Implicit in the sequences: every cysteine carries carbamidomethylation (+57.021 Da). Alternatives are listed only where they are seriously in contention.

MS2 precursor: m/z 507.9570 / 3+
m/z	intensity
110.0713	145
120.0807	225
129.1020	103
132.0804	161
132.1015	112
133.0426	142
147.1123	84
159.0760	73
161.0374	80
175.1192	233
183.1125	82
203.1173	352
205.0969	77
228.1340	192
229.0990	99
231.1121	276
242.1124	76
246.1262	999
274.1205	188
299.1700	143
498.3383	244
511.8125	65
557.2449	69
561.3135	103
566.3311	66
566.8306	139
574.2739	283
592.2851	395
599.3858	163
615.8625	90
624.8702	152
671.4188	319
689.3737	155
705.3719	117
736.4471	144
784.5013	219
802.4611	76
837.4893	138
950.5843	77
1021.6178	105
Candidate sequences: {"CIVQALTHTPLLR": "65%", "CIVQALTHTPILR": "30%"}
Fragment matches for the leading candidate: 246.1262 is a2, 498.3383 is y4, 175.1192 is y1, 228.1340 is int. VQ, 274.1205 is b2, 599.3858 is y5, 624.8702 is y11²⁺, 110.0713 is immonium H, 736.4471 is y6, 299.1700 is int. VQA, 133.0426 is a1, 566.8306 is y10-NH3²⁺, 837.4893 is y7, 1021.6178 is y9, 615.8625 is y11-H2O²⁺, 950.5843 is y8, 566.3311 is y10-H2O²⁺

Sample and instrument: Source species: Homo sapiens. Precursor fragmentation: HCD.